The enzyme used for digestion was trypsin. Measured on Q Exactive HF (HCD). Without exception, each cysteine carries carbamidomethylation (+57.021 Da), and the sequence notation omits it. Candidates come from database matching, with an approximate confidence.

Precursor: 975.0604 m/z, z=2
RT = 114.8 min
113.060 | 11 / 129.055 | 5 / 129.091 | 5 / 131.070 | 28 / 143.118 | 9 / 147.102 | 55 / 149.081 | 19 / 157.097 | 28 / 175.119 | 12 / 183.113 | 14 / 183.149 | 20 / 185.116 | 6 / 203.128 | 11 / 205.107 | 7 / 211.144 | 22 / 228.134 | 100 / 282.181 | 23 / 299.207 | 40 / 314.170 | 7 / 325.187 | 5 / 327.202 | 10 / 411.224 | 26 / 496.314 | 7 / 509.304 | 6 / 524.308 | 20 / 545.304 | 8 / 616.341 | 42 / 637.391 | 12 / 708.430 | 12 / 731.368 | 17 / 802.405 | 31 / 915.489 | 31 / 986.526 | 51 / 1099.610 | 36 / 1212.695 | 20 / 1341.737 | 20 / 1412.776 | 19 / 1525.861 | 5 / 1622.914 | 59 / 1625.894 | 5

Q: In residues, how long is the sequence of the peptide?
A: Peptide length = 20 residues.

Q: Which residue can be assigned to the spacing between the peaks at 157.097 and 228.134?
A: Measured gap 71.037 versus residue mass 71.037: a match to alanine (A).

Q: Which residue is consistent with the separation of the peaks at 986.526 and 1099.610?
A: The gap equals 113.084 and corresponds to leucine or isoleucine (L/I), which has a residue mass of 113.084.

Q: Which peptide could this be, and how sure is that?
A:
1. VGAVPLAELLALADAGLAER (prob. 99%)

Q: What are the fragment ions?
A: 157.097 is b2, 175.119 is y1, 183.149 is int(PL-28), 211.144 is int(PL), 228.134 is b3, 282.181 is int(PLA), 299.207 is a4, 314.170 is int(LAE), 325.187 is int(GAVP), 327.202 is b4, 411.224 is int(PLAE), 524.308 is int(PLAEL), 545.304 is y5, 616.341 is y6, 637.391 is int(PLAELL), 731.368 is y7, 802.405 is y8, 915.489 is y9, 986.526 is y10, 1099.610 is y11, 1212.695 is y12, 1341.737 is y13, 1412.776 is y14, 1525.861 is y15, 1622.914 is y16